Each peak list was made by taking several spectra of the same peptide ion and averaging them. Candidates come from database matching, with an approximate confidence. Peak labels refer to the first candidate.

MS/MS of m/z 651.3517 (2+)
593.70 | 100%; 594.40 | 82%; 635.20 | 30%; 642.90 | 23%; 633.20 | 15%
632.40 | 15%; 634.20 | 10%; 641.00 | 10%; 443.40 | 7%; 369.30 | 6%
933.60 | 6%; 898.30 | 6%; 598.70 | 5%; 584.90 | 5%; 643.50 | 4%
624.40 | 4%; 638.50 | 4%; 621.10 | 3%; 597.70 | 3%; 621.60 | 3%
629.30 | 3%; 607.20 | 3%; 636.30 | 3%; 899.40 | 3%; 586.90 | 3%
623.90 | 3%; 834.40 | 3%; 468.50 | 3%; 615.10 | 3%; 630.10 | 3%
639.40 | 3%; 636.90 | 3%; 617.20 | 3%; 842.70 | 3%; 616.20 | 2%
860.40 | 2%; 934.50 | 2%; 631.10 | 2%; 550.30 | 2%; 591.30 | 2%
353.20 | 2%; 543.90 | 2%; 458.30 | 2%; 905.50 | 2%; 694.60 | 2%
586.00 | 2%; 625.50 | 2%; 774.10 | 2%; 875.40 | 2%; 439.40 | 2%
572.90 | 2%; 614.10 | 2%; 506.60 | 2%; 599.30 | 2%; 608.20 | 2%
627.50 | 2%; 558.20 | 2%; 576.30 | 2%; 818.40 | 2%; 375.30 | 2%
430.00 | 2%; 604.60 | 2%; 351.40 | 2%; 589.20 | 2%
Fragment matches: y4 = 468.50; y5 +R = 624.40; y11++ = 593.70; b6 = 591.30; b8 +SR = 834.40; b9 +V = 933.60; y5 M+1 = 625.50; b9 M+1 = 934.50
Sequence: DSAIGFSRVPPR (prob. 0.99)
Modifications: none | From protein: Lactotransferrin (LTF, P02788) | Species: Homo sapiens | Order not shown by the fragments: S2-F6, P10-R12

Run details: The sample was prepared from Homo sapiens. The technique used to fragment the peptides was CID. The fragment scans are low resolution (about ±0.5 m/z).